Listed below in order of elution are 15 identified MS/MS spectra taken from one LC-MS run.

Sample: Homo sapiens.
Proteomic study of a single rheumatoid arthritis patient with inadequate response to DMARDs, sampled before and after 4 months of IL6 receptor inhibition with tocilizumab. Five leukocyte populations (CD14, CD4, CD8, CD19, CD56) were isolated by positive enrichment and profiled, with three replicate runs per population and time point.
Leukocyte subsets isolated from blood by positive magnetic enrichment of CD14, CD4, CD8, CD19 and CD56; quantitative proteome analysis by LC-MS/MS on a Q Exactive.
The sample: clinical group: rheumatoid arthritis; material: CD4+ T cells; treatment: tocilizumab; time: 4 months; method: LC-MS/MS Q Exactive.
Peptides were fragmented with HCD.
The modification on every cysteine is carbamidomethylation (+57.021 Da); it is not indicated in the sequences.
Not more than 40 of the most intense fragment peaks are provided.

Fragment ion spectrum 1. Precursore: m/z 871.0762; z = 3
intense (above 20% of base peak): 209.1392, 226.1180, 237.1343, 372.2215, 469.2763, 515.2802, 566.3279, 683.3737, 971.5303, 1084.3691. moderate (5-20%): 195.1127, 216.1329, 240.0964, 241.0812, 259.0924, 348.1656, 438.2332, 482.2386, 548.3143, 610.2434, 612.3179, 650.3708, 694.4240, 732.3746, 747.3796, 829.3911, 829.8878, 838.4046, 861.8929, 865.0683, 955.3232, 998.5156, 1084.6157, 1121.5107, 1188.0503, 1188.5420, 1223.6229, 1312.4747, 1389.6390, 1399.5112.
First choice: HVEEDDDDELDSKLNYKPPPQK
Confidence: near certain
Competing matches: -
Formula: C112H171N29O43
Mass error: -0.7 ppm
Bond coverage: 12 of 21
Observed mass: 2610.207 Da
Stretches of unproven order: H1-V2, E3-D5, L10-D11, N15-Y16, P20-K22
Fragment annotation: 195.1127 -> PP internal | 209.1392 -> a2 | 216.1329 -> SK internal | 226.1180 -> PQ internal | 237.1343 -> b2 | 241.0812 -> EE-H2O internal | 259.0924 -> EE internal | 348.1656 -> b3-H2O | 372.2215 -> y3 | 469.2763 -> y4 | 566.3279 -> y5 | 610.2434 -> b5 | 650.3708 -> y11++ | 694.4240 -> y6 | 865.0683 -> precursor-H2O+++ | 955.3232 -> b8 | 971.5303 -> y8 | 1084.3691 -> b9 | 1084.6157 -> y9 | 1188.0503 -> y20++ | 1188.5420 -> y20++ 13C | 1312.4747 -> b11 | 1399.5112 -> b12

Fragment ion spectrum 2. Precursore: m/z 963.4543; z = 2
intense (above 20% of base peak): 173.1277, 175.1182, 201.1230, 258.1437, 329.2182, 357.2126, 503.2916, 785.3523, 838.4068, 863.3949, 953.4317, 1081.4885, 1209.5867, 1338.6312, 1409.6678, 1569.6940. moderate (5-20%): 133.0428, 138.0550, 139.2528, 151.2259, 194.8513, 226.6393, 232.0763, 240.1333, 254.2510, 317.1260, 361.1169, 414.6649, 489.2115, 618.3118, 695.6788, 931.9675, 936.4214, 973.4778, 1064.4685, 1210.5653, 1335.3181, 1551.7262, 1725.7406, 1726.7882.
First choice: SIGVCAEKQDGYDSLQR
Confidence: near certain
Competing matches: -
Formula: C79H128N24O30S
Mass error: -0.4 ppm
Bond coverage: 12 of 16
Observed mass: 1924.894 Da
Stretches of unproven order: S1-I2, G11-Y12, S14-Q16
Fragment annotation: 133.0428 -> imm(C(cam)) | 173.1277 -> a2 | 175.1182 -> y1 | 201.1230 -> b2 | 232.0763 -> CA internal | 240.1333 -> b3-H2O | 258.1437 -> b3 | 317.1260 -> GVC internal | 329.2182 -> a4 | 357.2126 -> b4 | 361.1169 -> CAE internal | 489.2115 -> CAEK internal | 503.2916 -> y4 | 618.3118 -> y5 | 785.3523 -> y13++ | 838.4068 -> y7 | 863.3949 -> y15++ | 953.4317 -> y8 | 973.4778 -> b9 | 1064.4685 -> y9-NH3 | 1081.4885 -> y9 | 1209.5867 -> y10 | 1338.6312 -> y11 | 1409.6678 -> y12 | 1569.6940 -> y13

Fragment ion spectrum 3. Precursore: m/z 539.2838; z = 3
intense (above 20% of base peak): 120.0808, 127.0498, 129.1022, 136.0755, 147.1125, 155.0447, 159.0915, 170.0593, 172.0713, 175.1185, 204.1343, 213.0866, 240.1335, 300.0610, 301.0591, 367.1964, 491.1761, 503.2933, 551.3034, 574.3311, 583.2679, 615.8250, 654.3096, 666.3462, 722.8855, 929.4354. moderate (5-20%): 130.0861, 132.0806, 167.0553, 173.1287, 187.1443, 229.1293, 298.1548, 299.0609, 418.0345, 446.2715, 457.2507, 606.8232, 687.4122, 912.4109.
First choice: GNLTEREELAGSLAR
Confidence: near certain
Competing matches: -
Formula: C66H114N22O25
Mass error: -1.8 ppm
Bond coverage: 9 of 14
Observed mass: 1614.830 Da
Stretches of unproven order: G1-N2, R6-E8, S12-A14
Fragment annotation: 155.0447 -> b2-NH3 | 172.0713 -> b2 | 175.1185 -> y1 | 229.1293 -> y2-NH3 | 446.2715 -> y4 | 503.2933 -> y5 | 551.3034 -> y10++ | 574.3311 -> y6 | 606.8232 -> y11-H2O++ | 615.8250 -> y11++ | 666.3462 -> y12++ | 687.4122 -> y7 | 722.8855 -> y13++ | 912.4109 -> b8-NH3 | 929.4354 -> b8

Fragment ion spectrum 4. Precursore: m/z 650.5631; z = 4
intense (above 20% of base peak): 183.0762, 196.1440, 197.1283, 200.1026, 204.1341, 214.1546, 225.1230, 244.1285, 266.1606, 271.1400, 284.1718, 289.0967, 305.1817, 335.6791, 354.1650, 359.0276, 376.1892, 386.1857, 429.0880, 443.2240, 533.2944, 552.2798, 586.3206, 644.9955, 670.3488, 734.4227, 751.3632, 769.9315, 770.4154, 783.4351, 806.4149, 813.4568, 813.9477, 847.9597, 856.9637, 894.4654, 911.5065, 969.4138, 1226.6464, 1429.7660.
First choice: QLEAQCQEPCKDTVQIHDITGK as its M+1 isotope
Confidence: very likely
Competing matches: -
Formula: C107H176N32O39S2
Bond coverage: 8 of 21
Observed mass: 2598.223 Da (M+1 peak)
Stretches of unproven order: Q1-E8, P9-K11, D12-V14, D18-I19, G21-K22
Fragment annotation: 204.1341 -> y2 | 214.1546 -> a2 | 225.1230 -> b2-NH3 | 305.1817 -> y3 | 335.6791 -> y6++ | 354.1650 -> b3-NH3 | 386.1857 -> PCK internal | 533.2944 -> y5 | 552.2798 -> b5-H2O | 670.3488 -> y6 | 783.4351 -> y7 | 806.4149 -> y14++ | 894.4654 -> y8-NH3 | 911.5065 -> y8 | 969.4138 -> b8-H2O | 1226.6464 -> y11

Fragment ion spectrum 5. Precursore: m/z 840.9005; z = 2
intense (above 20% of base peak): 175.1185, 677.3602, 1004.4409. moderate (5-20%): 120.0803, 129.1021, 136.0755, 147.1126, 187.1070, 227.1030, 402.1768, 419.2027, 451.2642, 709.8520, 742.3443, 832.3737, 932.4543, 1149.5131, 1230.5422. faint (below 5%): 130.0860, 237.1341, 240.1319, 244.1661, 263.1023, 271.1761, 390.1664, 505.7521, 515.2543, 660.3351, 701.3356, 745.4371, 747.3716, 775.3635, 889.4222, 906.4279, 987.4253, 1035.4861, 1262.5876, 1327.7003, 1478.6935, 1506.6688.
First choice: FDRINENDPEYIR
Confidence: near certain
Competing matches: -
Formula: C73H109N21O25
Mass error: -2.3 ppm
Bond coverage: 8 of 12
Observed mass: 1679.786 Da
Stretches of unproven order: F1-D2, N5-E6, P9-E10, Y11-I12
Fragment annotation: 120.0803 -> imm(F) | 136.0755 -> imm(Y) | 175.1185 -> y1 | 227.1030 -> PE internal | 263.1023 -> b2 | 271.1761 -> y2-NH3 | 390.1664 -> PEY internal | 402.1768 -> b3-NH3 | 419.2027 -> b3 | 451.2642 -> y3 | 515.2543 -> b4-NH3 | 660.3351 -> y5-NH3 | 677.3602 -> y5 | 701.3356 -> y11-NH3++ | 709.8520 -> y11++ | 747.3716 -> a6 | 775.3635 -> b6 | 889.4222 -> b7 | 906.4279 -> y7 | 1004.4409 -> b8 | 1149.5131 -> y9 | 1230.5422 -> b10 | 1262.5876 -> y10 | 1478.6935 -> a12 | 1506.6688 -> b12

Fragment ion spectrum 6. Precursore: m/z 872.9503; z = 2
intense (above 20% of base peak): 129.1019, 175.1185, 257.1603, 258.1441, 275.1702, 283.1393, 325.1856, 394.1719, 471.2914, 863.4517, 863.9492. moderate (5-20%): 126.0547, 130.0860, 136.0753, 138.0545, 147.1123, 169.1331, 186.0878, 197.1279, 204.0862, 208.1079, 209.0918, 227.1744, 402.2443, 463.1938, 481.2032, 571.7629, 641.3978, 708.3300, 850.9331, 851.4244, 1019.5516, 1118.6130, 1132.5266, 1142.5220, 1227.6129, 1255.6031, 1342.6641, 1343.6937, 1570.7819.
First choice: QPGQSQVSYQGLPVQK as its M+1 isotope
Confidence: very likely
Competing matches: -
Formula: C76H122N22O25
Bond coverage: 7 of 15
Observed mass: 1743.886 Da (M+1 peak)
Stretches of unproven order: Q1-G3, Q4-Q6, S8-Q10, G11-L12, P13-V14
Fragment annotation: 129.1019 -> y1-H2O | 130.0860 -> y1-NH3 | 136.0753 -> imm(Y) | 147.1123 -> y1 | 169.1331 -> PV-CO internal | 186.0878 -> GQ internal | 197.1279 -> PV internal | 208.1079 -> b2-H2O | 209.0918 -> b2-NH3 | 257.1603 -> y2-H2O | 258.1441 -> y2-NH3 | 275.1702 -> y2 | 283.1393 -> b3 | 325.1856 -> PVQ internal | 394.1719 -> b4-NH3 | 471.2914 -> y4 | 481.2032 -> b5-NH3 | 641.3978 -> y6 | 708.3300 -> b7-NH3 | 863.4517 -> precursor-H2O++ | 863.9492 -> precursor-H2O++ 13C | 1019.5516 -> y9 | 1118.6130 -> y10 | 1142.5220 -> b11-H2O | 1255.6031 -> b12-H2O

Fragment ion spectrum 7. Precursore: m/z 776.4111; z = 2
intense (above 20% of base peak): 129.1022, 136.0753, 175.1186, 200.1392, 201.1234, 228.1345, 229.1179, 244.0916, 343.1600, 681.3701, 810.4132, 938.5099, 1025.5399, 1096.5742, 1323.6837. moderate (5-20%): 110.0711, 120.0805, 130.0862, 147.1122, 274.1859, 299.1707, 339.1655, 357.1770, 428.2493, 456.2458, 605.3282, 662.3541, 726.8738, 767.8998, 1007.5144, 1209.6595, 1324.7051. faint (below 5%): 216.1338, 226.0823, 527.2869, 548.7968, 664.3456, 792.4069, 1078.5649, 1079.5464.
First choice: VENLASKEPFYVR
Confidence: near certain
Competing matches: -
Formula: C71H110N18O21
Mass error: -1.1 ppm
Bond coverage: 10 of 12
Observed mass: 1550.808 Da
Stretches of unproven order: P9-Y11
Fragment annotation: 120.0805 -> imm(F) | 136.0753 -> imm(Y) | 175.1186 -> y1 | 200.1392 -> NL-CO internal | 201.1234 -> a2 | 216.1338 -> SK internal | 226.0823 -> EN-H2O internal | 228.1345 -> NL internal | 229.1179 -> b2 | 244.0916 -> EN internal | 274.1859 -> y2 | 299.1707 -> NLA internal | 339.1655 -> ENL-H2O internal | 343.1600 -> b3 | 357.1770 -> ENL internal | 428.2493 -> a4 | 456.2458 -> b4 | 527.2869 -> b5 | 548.7968 -> y9++ | 605.3282 -> y10++ | 662.3541 -> y11++ | 664.3456 -> y5-NH3 | 681.3701 -> y5 | 726.8738 -> y12++ | 767.8998 -> precursor-NH3++ | 792.4069 -> y6-H2O | 810.4132 -> y6 | 938.5099 -> y7 | 1025.5399 -> y8 | 1078.5649 -> y9-H2O | 1079.5464 -> y9-NH3 | 1096.5742 -> y9 | 1209.6595 -> y10

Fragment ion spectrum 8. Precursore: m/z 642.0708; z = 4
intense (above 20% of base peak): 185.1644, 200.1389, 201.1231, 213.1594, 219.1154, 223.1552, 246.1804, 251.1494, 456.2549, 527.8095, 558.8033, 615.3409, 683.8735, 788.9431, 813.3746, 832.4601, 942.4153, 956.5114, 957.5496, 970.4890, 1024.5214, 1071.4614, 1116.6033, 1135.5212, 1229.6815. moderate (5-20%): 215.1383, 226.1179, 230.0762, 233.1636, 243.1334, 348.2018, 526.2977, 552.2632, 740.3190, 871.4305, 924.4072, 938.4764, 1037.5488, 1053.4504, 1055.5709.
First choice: NDKDDAGWSPLHIAASAGRDEIVK
Confidence: very likely
Competing matches: -
Formula: C110H173N33O38
Mass error: -3.1 ppm
Bond coverage: 7 of 23
Observed mass: 2564.254 Da
Stretches of unproven order: N1-D2, K3-W8, P10-L11, A14-I22, V23-K24
Fragment annotation: 230.0762 -> b2 | 246.1804 -> y2 | 348.2018 -> PLH internal | 456.2549 -> y13+++ | 526.2977 -> y15+++ | 558.8033 -> y11++ | 615.3409 -> y12++ | 683.8735 -> y13++ | 788.9431 -> y15++ | 832.4601 -> y16++ | 956.5114 -> y9-H2O | 1116.6033 -> y11 | 1229.6815 -> y12

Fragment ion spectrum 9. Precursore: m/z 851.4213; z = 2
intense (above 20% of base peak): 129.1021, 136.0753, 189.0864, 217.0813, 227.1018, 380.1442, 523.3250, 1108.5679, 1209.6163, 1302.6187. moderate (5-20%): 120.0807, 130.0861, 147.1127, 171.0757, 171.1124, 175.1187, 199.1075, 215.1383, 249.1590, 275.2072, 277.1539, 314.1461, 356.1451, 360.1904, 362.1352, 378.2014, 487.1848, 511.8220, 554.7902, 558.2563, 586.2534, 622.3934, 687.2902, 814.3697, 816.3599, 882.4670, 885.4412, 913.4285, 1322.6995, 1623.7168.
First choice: SEYLTPEEMVTFKK
Confidence: near certain
Competing matches: -
Formula: C77H120N16O25S
Mass error: -3.0 ppm
Bond coverage: 9 of 13
Observed mass: 1700.828 Da
Stretches of unproven order: S1-E2, P6-E7, E8-M9, T11-F12
Fragment annotation: 120.0807 -> imm(F) | 129.1021 -> y1-H2O | 130.0861 -> y1-NH3 | 136.0753 -> imm(Y) | 147.1127 -> y1 | 171.1124 -> TP-CO internal | 189.0864 -> a2 | 199.1075 -> TP internal | 215.1383 -> LT internal | 217.0813 -> b2 | 227.1018 -> PE internal | 249.1590 -> YL-CO internal | 275.2072 -> y2 | 277.1539 -> YL internal | 356.1451 -> PEE internal | 360.1904 -> YLT-H2O internal | 362.1352 -> b3-H2O | 378.2014 -> YLT internal | 380.1442 -> b3 | 487.1848 -> PEEM internal | 523.3250 -> y4 | 554.7902 -> y9++ | 586.2534 -> PEEMV internal | 622.3934 -> y5 | 882.4670 -> y7 | 1108.5679 -> y9 | 1209.6163 -> y10 | 1322.6995 -> y11

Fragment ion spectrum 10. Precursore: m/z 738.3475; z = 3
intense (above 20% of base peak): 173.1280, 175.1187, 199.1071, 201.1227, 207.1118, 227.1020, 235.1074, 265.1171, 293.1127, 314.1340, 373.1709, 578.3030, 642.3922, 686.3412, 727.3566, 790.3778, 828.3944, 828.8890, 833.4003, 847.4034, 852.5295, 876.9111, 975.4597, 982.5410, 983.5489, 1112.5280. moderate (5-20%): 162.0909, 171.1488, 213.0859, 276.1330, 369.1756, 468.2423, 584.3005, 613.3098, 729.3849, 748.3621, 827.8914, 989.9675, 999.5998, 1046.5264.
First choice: FSPESPDLDLHQGPDFQGAR
Confidence: near certain
Competing matches: -
Formula: C97H141N27O33
Mass error: +1.0 ppm
Bond coverage: 11 of 19
Observed mass: 2212.021 Da
Stretches of unproven order: F1-S2, P3-E4, P6-D7, L8-D9, P14-D15, F16-A19
Fragment annotation: 175.1187 -> y1 | 207.1118 -> a2 | 235.1074 -> b2 | 314.1340 -> SPE internal | 578.3030 -> y5 | 613.3098 -> y11++ | 727.3566 -> y13++ | 790.3778 -> y7 | 833.4003 -> y15++ | 847.4034 -> y8 | 876.9111 -> y16++ | 975.4597 -> y9 | 989.9675 -> y18++ | 1112.5280 -> y10

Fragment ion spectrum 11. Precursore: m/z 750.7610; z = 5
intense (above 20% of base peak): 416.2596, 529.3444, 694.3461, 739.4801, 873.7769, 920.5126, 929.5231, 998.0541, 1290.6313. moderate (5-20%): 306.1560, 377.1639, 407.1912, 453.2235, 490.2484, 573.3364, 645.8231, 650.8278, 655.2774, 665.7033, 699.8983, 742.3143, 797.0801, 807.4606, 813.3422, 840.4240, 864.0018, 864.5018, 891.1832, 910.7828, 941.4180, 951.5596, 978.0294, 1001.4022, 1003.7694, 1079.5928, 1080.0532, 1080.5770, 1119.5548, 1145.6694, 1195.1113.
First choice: [+43.0058]-M[+15.9949]PAHFSDSAQTEACYHMLSRPQPPPDPLLLQR
Confidence: very likely
Competing matches: -
Formula: C162H249N47O50S3
Mass error: +3.7 ppm
Bond coverage: 12 of 31
Observed mass: 3748.769 Da
Stretches of unproven order: M1-Q10, T11-E12, A13-C14, S19-Q22, P25-D26, P27-L28, L30-R32
Fragment annotation: 306.1560 -> PAH internal | 407.1912 -> PPPD internal | 416.2596 -> y3 | 453.2235 -> PAHF internal | 529.3444 -> y4 | 573.3364 -> y10++ | 665.7033 -> y17+++ | 739.4801 -> y6 | 797.0801 -> y20+++ | 807.4606 -> y14++ | 864.0018 -> y15++ | 864.5018 -> y15++ 13C | 873.7769 -> y22+++ | 920.5126 -> y16-H2O++ | 929.5231 -> y16++ | 951.5596 -> y8 | 998.0541 -> y17++ | 1079.5928 -> y18++ | 1145.6694 -> y10 | 1195.1113 -> y20++

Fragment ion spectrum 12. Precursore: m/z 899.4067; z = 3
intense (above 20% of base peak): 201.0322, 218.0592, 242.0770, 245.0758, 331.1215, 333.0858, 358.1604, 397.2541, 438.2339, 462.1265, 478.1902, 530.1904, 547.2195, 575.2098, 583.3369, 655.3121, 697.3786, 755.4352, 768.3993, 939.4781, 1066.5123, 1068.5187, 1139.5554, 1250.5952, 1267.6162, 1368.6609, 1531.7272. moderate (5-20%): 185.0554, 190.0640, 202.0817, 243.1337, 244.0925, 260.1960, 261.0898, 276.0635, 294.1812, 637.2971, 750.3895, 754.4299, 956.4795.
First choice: GCDELIFSNEYTQAENQNWHLK
Confidence: near certain
Competing matches: -
Formula: C117H170N32O40S
Mass error: +0.4 ppm
Bond coverage: 14 of 21
Observed mass: 2695.198 Da
Stretches of unproven order: G1-C2, I6-E10, N16-Q17, L21-K22
Fragment annotation: 190.0640 -> a2 | 202.0817 -> SN internal | 218.0592 -> b2 | 243.1337 -> EL internal | 244.0925 -> NE internal | 245.0758 -> DE internal | 260.1960 -> y2 | 276.0635 -> CD internal | 331.1215 -> SNE internal | 333.0858 -> b3 | 358.1604 -> DEL internal | 397.2541 -> y3 | 462.1265 -> b4 | 478.1902 -> FSNE internal | 547.2195 -> a5 | 575.2098 -> b5 | 583.3369 -> y4 | 697.3786 -> y5 | 939.4781 -> y7 | 1068.5187 -> y8 | 1139.5554 -> y9 | 1250.5952 -> y10-NH3 | 1267.6162 -> y10 | 1368.6609 -> y11 | 1531.7272 -> y12

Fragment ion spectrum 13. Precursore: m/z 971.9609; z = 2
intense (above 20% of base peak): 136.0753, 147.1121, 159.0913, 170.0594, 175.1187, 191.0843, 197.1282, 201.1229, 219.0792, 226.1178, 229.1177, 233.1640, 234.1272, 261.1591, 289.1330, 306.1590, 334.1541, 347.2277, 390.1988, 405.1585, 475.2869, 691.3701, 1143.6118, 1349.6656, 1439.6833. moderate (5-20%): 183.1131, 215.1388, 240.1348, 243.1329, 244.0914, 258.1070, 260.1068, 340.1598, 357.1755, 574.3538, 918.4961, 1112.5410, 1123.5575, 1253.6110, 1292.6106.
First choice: WFIENEEQEYVQTVK as its M+1 isotope
Confidence: very likely
Competing matches: -
Formula: C89H128N20O29
Bond coverage: 6 of 14
Observed mass: 1941.907 Da (M+1 peak)
Stretches of unproven order: W1-F2, I3-E6, E7-Y10, T13-V14
Fragment annotation: 136.0753 -> imm(Y) | 147.1121 -> y1 | 159.0913 -> imm(W) | 306.1590 -> a2 | 334.1541 -> b2 | 347.2277 -> y3 | 357.1755 -> IEN internal | 390.1988 -> FIE internal | 475.2869 -> y4 | 574.3538 -> y5 | 1123.5575 -> y9

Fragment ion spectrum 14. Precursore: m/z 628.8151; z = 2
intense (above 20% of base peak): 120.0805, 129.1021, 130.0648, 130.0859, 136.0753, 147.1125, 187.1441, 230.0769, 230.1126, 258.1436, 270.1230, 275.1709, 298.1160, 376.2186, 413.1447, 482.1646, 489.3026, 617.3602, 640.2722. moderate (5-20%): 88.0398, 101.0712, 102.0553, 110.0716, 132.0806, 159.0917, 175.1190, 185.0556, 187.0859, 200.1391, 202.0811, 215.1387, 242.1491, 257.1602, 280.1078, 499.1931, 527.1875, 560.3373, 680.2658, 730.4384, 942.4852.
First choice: [-17.0265]-QWDNLGALTQK
Confidence: near certain
Competing matches: -
Formula: C56H85N15O18
Mass error: -3.2 ppm
Bond coverage: 9 of 10
Observed mass: 1255.616 Da
Stretches of unproven order: Q1-W2
Fragment annotation: 88.0398 -> imm(D) | 101.0712 -> imm(Q) | 129.1021 -> y1-H2O | 130.0859 -> y1-NH3 | 147.1125 -> y1 | 159.0917 -> imm(W) | 187.1441 -> LT-CO internal | 202.0811 -> DN-CO internal | 215.1387 -> LT internal | 230.0769 -> DN internal | 230.1126 -> TQ internal | 242.1491 -> LGA internal | 257.1602 -> y2-H2O | 258.1436 -> y2-NH3 | 270.1230 -> a2 | 275.1709 -> y2 | 280.1078 -> b2-H2O | 298.1160 -> b2 | 376.2186 -> y3 | 413.1447 -> b3 | 489.3026 -> y4 | 499.1931 -> a4 | 527.1875 -> b4 | 560.3373 -> y5 | 617.3602 -> y6 | 640.2722 -> b5 | 680.2658 -> b6-NH3 | 730.4384 -> y7 | 942.4852 -> y9-NH3

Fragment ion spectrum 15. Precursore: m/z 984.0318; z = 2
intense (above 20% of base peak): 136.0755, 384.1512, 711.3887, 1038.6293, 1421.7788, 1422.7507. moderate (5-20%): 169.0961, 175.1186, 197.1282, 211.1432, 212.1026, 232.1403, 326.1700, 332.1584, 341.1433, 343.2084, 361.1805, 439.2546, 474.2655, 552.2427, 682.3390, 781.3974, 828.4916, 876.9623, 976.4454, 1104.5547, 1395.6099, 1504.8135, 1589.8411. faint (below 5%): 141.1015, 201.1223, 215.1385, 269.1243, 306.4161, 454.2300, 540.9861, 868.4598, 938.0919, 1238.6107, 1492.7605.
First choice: LTYPAPNGDPILQLLEGR
Confidence: near certain
Competing matches: -
Formula: C89H143N23O27
Mass error: -1.7 ppm
Bond coverage: 8 of 17
Observed mass: 1966.049 Da
Stretches of unproven order: L1-T2, Y3-A5, P6-D9, P10-I11, L12-L14
Fragment annotation: 136.0755 -> imm(Y) | 141.1015 -> PA-CO internal | 169.0961 -> PA internal | 175.1186 -> y1 | 197.1282 -> b2-H2O | 211.1432 -> PI internal | 212.1026 -> PN internal | 215.1385 -> b2 | 232.1403 -> y2 | 269.1243 -> PNG internal | 326.1700 -> DPI internal | 332.1584 -> YPA internal | 361.1805 -> y3 | 384.1512 -> PNGD internal | 439.2546 -> DPIL internal | 474.2655 -> y4 | 552.2427 -> PAPNGD internal | 711.3887 -> y13++ | 828.4916 -> y7 | 868.4598 -> y16-NH3++ | 876.9623 -> y16++ | 1038.6293 -> y9 | 1421.7788 -> y13